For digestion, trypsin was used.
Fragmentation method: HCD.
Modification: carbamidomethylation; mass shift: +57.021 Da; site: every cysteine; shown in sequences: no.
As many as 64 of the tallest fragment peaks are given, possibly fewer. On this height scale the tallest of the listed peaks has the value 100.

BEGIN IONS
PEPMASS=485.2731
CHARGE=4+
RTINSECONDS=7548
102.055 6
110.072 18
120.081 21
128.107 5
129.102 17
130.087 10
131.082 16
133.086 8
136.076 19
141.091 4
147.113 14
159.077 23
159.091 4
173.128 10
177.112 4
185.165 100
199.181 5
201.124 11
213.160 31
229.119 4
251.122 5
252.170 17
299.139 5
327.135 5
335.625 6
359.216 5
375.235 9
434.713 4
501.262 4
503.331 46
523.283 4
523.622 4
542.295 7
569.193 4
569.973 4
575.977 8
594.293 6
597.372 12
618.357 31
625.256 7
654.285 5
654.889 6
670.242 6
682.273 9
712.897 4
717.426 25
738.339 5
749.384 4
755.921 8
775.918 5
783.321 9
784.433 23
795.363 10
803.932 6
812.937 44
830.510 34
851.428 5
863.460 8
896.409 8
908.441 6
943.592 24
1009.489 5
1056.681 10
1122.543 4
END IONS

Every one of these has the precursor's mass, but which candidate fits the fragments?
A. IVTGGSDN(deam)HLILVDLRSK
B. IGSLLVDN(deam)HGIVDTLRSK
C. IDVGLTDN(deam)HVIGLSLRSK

The answer is A. Ion types: b and y; matched: 19 for A, 5 for B and 4 for C.

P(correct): 99%
Peak labels:
- y1, 147.113
- y4, 503.331
- y4++, 252.170
- y5, 618.357
- y6, 717.426
- y6++, 359.216
- y7, 830.510
- y8, 943.592
- y9, 1056.681
- y10++, 597.372
- y11++, 654.889
- y13++, 755.921
- y14++, 784.433
- y14+++, 523.283
- y15++, 812.937
- y15+++, 542.295
- y16++, 863.460
- y16+++, 575.977
- b2, 213.160
- y1-H2O, 129.102
- y1-NH3, 130.087
- y14-NH3++, 775.918
- y15-H2O++, 803.932
- a2, 185.165
- TG-CO internal, 131.082
- TG internal, 159.077
- VT-CO internal, 173.128
- VT internal, 201.124
- DL internal, 229.119
- Imm-H, 110.072
- y14+++ isotope, 523.622